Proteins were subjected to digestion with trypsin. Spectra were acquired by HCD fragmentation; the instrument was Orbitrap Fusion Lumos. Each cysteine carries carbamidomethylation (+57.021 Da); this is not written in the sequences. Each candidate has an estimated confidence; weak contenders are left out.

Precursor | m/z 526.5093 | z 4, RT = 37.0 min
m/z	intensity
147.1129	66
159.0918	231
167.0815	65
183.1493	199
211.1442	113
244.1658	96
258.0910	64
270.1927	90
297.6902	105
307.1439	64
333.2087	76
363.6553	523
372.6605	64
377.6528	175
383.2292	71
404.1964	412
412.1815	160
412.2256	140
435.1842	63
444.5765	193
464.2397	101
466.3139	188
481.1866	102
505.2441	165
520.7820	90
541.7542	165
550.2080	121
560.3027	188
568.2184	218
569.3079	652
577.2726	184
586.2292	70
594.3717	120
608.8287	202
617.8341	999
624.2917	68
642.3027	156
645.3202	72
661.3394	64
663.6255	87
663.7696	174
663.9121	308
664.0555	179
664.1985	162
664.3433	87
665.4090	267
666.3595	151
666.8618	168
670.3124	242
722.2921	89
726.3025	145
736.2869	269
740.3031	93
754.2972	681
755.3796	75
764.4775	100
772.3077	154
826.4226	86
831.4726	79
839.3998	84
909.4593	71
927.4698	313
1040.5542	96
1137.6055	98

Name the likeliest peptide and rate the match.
{"EMTHSWPPPLTAIHTPCK": "near certain, 99%"}

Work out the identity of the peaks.
147.1129: y1 | 159.0918: imm. W | 183.1493: int. PL-CO | 211.1442: int. PL | 258.0910: int. PC | 307.1439: y2 | 377.6528: b6-H2O++ | 383.2292: int. PLTA | 404.1964: y3 | 412.2256: y11+++ | 435.1842: b7++ | 444.5765: y12+++ | 464.2397: y8++ | 481.1866: b4-H2O | 505.2441: y4 | 520.7820: y9++ | 560.3027: y10-H2O++ | 568.2184: b5-H2O | 569.3079: y10++ | 586.2292: b5 | 608.8287: y11-H2O++ | 617.8341: y11++ | 624.2917: y5-H2O | 642.3027: y5 | 666.3595: y12++ | 666.8618: y12++ M+1 | 754.2972: b6-H2O | 755.3796: y6 | 772.3077: b6 | 826.4226: y7 | 909.4593: y8-H2O | 927.4698: y8 | 1040.5542: y9 | 1137.6055: y10

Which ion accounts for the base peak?
The peak at m/z 617.8341 is assigned to y11++, which represents the last 11 residues (PPLTAIHTPCK), charge 2+.

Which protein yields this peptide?
AF4/FMR2 family member 4 (AFF4, Q9UHB7, Homo sapiens), residues 322 to 339 (other genes whose proteins hold it: 1).